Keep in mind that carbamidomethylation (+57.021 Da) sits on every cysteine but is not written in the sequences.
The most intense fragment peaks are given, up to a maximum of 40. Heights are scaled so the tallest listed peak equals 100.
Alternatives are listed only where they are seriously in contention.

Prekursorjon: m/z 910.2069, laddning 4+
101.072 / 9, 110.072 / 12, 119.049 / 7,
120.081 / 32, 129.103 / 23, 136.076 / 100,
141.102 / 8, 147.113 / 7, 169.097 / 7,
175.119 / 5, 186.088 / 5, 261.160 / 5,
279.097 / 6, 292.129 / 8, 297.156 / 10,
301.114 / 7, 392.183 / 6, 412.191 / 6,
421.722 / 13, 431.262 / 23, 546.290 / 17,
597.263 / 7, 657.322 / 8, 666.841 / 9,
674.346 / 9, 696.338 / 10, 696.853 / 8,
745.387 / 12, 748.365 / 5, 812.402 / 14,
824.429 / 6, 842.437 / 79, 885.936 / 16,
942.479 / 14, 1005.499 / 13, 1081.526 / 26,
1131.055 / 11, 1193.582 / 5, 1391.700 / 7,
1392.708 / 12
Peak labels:
147.113 → y1+ +K
431.262 → y4+ +GQV
546.290 → y5+ +N[Deamidated]
674.346 → y6+ +Q
745.387 → y7+ +A
842.437 → y8+ +P
421.722 → y8++
1005.499 → y9+ +Y
1193.582 → y11+ +ST
666.841 → b12++
812.402 → b14++ +YQ
885.936 → b15++ +F
942.479 → b16++ +L
1081.526 → b18++ +YD
1131.055 → b19++ +V
129.103 → y1-H2O+
657.322 → y6-NH3+
141.102 → internal PA-CO
169.097 → internal PA
186.088 → internal GQ
261.160 → internal FL
279.097 → internal YD
292.129 → internal QY
297.156 → internal PAQ
301.114 → internal QN[Deamidated]G
392.183 → internal LYD
597.263 → internal PAQN[Deamidated]GQ
101.072 → imm Q
120.081 → imm F
136.076 → imm Y
Candidates, best first:
1. KARPGMVSTFEQYQFLYDVIASTYPAQN[Deamidated]GQVK - 0.90
Modified residues: deamidation on N28
Chemical formula: C165H249N41O50S
Monoisotopic mass: 3636.7923 Da
Explained intensity: 87%
From protein: Receptor-type tyrosine-protein phosphatase C (PTPRC, P08575)
Taxon: Homo sapiens
Precursor neutral mass: 3636.798 Da

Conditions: Organism: Homo sapiens. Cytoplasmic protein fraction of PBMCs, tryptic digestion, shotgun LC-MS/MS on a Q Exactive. Protease: trypsin. Peptide fragmentation: HCD.